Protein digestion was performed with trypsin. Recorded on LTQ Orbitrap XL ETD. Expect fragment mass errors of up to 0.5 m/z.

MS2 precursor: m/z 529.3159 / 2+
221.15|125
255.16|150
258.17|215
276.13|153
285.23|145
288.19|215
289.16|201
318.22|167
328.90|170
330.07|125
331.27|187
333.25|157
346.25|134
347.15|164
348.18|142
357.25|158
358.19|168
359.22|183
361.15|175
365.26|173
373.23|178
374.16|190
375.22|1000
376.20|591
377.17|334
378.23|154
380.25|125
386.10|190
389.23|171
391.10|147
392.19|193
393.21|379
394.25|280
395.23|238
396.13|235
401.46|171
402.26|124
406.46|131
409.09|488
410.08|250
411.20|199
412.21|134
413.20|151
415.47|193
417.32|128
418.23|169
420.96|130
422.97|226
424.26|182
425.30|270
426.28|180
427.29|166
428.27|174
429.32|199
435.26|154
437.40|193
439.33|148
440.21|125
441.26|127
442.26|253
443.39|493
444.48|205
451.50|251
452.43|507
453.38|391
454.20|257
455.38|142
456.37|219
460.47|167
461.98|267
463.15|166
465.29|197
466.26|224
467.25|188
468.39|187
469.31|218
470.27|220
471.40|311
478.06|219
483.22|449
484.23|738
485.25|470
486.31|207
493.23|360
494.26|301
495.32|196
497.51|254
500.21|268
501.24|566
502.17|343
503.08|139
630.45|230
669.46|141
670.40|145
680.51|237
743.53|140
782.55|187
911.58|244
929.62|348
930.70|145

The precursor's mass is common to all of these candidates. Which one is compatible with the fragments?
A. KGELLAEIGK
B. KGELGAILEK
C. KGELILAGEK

B, i.e. KGELGAILEK.

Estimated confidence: 99%
What each peak is: 276.13 [y2], 389.23 [y3], 630.45 [y6], 743.53 [y7], 929.62 [y9], 428.27 [b4], 669.46 [b7], 782.55 [b8], 911.58 [b9], 930.70 [y9 M+1]